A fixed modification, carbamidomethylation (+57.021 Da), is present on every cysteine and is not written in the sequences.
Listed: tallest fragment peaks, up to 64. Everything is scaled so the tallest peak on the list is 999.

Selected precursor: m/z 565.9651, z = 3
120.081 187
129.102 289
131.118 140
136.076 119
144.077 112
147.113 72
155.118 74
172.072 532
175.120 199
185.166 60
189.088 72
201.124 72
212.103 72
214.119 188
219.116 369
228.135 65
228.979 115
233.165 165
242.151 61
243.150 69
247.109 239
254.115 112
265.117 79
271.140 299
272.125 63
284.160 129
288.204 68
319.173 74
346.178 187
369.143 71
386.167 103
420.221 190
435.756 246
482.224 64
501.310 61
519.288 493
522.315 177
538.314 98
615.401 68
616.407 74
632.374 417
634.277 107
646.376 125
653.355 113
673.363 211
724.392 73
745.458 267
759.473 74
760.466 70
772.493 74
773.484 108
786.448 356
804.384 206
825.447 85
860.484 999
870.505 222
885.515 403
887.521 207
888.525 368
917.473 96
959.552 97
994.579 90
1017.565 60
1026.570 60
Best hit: STILTSGPNTAMPHLR
Estimated confidence: 90%
Modified residues: none
Formula: C72H122N22O23S
Cleavages seen: 7 of 15
Neutral mass: 1694.873 Da
Termini: one end was not made by the enzyme
Order not shown by the fragments: S1-T2, I3-N9, P13-H14
Peaks accounted for:
mz,ion
175.120,y1 +R
288.204,y2 +L
522.315,y4 +PH
653.355,y5 +M
724.392,y6 +A
825.447,y7 +T
189.088,b2 +ST
284.160,b3-18

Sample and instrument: Experimental condition: organism: Metallosphaera javensis; material: whole cells; treatment: none (host monoculture). Protein digestion was performed with trypsin. Which instrument and fragmentation? Orbitrap Exploris 480 and HCD.